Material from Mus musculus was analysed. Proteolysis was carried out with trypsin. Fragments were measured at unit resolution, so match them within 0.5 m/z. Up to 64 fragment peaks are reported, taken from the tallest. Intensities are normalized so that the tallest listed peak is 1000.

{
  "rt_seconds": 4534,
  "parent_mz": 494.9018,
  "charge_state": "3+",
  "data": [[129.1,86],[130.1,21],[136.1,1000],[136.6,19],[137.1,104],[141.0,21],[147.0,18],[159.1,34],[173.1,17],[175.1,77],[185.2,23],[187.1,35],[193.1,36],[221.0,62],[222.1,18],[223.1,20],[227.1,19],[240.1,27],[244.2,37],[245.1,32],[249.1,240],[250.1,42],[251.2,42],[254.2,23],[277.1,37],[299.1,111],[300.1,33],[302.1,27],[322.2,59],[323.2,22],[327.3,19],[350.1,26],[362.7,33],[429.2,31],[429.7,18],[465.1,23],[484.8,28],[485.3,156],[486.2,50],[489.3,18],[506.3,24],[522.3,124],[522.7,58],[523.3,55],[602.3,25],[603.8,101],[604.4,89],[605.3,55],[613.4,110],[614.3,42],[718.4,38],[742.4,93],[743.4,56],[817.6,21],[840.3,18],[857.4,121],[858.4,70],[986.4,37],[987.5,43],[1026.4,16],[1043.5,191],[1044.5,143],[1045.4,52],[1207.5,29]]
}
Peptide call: LYYGEDEKYFR - 99%
Formula: C70H95N15O21; Calculated mass: 1481.6827 Da; Precursor error: +0.6 ppm; Intensity explained: 63%; Bond coverage: 9 of 10; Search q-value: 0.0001; Protein: Complement component C8 alpha chain (C8a, Q8K182); Position in protein: 197-207; Precursor neutral mass: 1481.684 Da
Assignments: 136.1: imm. Y, 175.1: y1+, 249.1: a2+, 277.1: b2+, 322.2: y2+, 429.2: y6++, 484.8: y7-H2O++, 485.3: y3+, 486.2: y3+ isotope, 522.3: y8++, 603.8: y9++, 613.4: y4+, 614.3: y4+ isotope, 742.4: y5+, 743.4: y5+ isotope, 857.4: y6+, 858.4: y6+ isotope, 986.4: y7+, 1043.5: y8+, 1044.5: y8+ isotope